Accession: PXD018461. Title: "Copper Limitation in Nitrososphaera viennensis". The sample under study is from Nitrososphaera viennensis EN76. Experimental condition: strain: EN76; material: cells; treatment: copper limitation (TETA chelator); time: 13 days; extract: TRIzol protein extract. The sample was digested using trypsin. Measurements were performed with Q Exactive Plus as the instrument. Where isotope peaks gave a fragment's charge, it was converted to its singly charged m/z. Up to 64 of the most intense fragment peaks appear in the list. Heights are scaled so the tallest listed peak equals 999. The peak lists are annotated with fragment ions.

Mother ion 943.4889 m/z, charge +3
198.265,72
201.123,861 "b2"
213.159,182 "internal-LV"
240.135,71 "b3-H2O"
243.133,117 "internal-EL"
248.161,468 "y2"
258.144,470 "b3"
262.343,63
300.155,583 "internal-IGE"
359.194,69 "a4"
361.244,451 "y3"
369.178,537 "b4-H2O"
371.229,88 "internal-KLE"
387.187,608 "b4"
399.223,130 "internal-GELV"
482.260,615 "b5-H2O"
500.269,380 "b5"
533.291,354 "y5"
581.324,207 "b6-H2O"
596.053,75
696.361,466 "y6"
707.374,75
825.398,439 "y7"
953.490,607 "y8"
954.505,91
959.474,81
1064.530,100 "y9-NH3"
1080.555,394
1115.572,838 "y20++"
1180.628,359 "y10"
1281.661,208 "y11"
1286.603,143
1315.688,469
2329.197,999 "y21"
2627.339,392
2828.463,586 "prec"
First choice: SIGELVASKLEESGFTVQKEYGDLTK [confident]
Mods: none; Theoretical neutral mass: 2827.4491 Da; Mass error: -1.5 ppm; Bond coverage: 13 of 25; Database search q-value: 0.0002; Source protein: Peptide/opine/nickel ABC uptake transporter, substrate-binding protein (NVIE_016160, A0A060HK31); Residues: 230-255; Species: Nitrososphaera viennensis; Residues the ladder does not order: S1-I2, A7-F15, V17-Q18, G22-D23, T25-K26